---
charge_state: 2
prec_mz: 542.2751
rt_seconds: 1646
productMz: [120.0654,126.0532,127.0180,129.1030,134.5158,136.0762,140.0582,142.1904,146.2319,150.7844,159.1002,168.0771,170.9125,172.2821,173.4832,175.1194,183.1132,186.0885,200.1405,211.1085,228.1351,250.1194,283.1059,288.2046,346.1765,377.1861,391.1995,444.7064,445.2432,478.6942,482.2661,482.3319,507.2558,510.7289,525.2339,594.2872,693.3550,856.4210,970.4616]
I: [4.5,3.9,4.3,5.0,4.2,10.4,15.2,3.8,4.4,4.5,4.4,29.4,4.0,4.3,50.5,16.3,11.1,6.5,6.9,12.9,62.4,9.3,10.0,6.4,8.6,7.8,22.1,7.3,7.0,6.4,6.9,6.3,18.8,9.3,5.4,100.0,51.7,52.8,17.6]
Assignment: INYVSGSSTR
Confidence in the match: confident, 99%
Runners-up: nothing close
Modifications: none
Formula: C45H74N14O17
Explained intensity: 62%
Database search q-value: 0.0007
Taxon: Mytilus edulis
Observed mass: 1082.536 Da
Order taken from the database: G6-T9
Peak annotations: [(136.0762, "immonium Y"), (175.1194, "y1"), (200.1405, "a2"), (211.1085, "b2-NH3"), (228.1351, "b2"), (346.1765, "y3-NH3"), (377.1861, "NYV internal"), (391.1995, "b3"), (507.2558, "y5"), (594.2872, "y6"), (693.3550, "y7"), (856.4210, "y8"), (970.4616, "y9")]

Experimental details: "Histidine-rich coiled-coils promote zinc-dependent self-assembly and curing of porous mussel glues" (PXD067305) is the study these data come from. The sample was obtained from Mytilus edulis. The proteins were cleaved with trypsin. Mass spectrometer: Orbitrap Fusion.